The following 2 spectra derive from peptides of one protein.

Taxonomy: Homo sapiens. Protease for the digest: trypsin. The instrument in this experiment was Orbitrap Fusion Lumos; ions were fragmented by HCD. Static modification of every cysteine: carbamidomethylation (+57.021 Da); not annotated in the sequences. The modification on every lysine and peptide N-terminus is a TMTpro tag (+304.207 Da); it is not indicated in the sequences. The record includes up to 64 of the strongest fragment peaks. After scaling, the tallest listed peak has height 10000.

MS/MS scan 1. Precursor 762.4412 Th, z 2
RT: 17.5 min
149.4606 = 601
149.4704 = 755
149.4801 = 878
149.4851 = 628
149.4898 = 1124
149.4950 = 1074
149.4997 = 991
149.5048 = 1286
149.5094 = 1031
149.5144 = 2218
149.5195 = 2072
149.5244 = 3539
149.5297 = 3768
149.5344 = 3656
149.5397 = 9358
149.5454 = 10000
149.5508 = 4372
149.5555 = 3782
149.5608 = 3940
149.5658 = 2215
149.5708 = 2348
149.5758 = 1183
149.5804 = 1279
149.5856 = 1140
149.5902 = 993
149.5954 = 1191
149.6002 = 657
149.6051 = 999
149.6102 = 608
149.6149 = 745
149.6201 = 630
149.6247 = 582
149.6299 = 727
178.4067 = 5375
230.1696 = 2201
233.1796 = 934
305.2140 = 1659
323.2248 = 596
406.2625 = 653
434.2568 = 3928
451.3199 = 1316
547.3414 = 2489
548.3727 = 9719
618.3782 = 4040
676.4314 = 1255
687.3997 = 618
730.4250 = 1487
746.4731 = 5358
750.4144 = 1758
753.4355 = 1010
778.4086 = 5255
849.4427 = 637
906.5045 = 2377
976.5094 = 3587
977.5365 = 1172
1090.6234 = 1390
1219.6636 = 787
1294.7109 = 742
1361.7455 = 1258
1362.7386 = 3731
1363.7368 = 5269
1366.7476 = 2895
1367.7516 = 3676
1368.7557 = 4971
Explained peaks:
m/z 451.3199: y1
m/z 548.3727: y2
m/z 746.4731: y4
m/z 906.5045: y5
m/z 977.5365: y6
m/z 1090.6234: y7
m/z 434.2568: b1
m/z 547.3414: b2
m/z 618.3782: b3
m/z 778.4086: b4
m/z 976.5094: b6
m/z 406.2625: a1
m/z 750.4144: a4
m/z 753.4355: p-H2O++
m/z 305.2140: intact tag
Proposed peptide: ELACPTPK 99%

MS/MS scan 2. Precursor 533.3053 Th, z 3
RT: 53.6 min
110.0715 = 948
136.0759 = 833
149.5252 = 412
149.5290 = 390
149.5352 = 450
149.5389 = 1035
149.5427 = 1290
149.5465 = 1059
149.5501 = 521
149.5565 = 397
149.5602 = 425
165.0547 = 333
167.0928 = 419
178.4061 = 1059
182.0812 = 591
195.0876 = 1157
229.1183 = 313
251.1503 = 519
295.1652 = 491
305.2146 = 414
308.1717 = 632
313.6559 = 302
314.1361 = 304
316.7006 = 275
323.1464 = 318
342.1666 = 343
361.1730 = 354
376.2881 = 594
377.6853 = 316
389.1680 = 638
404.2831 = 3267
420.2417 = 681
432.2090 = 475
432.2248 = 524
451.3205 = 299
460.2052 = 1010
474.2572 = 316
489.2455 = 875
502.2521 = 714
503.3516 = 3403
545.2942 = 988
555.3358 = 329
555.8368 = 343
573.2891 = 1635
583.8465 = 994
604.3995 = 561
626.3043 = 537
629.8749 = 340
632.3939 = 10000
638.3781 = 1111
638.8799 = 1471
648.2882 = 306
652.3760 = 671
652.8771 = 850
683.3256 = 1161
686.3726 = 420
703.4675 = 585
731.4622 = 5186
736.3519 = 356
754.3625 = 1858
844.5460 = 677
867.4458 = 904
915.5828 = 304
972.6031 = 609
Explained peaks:
m/z 182.0812: y1
m/z 295.1652: y2
m/z 432.2248: y3
m/z 489.2455: y4
m/z 626.3043: y5
m/z 313.6559: y5++
m/z 683.3256: y6
m/z 342.1666: y6++
m/z 754.3625: y7
m/z 377.6853: y7++
m/z 867.4458: y8
m/z 404.2831: b1
m/z 503.3516: b2
m/z 632.3939: b3
m/z 731.4622: b4
m/z 844.5460: b5
m/z 915.5828: b6
m/z 972.6031: b7
m/z 555.3358: b8++
m/z 583.8465: b9++
m/z 652.3760: b10++
m/z 376.2881: a1
m/z 604.3995: a3
m/z 703.4675: a4
m/z 167.0928: GH-CO internal
m/z 195.0876: GH internal
m/z 229.1183: VE internal
m/z 251.1503: HL internal
m/z 308.1717: GHL internal
m/z 323.1464: AGHG internal
m/z 389.1680: GHGH internal
m/z 110.0715: Imm-H
m/z 136.0759: Imm-Y
m/z 305.2146: intact tag
m/z 555.8368: b8++ isotope
m/z 652.8771: b10++ isotope
Proposed peptide: VVEVLAGHGHLY 99%

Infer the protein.
Fatty acid synthase (FASN, P49327).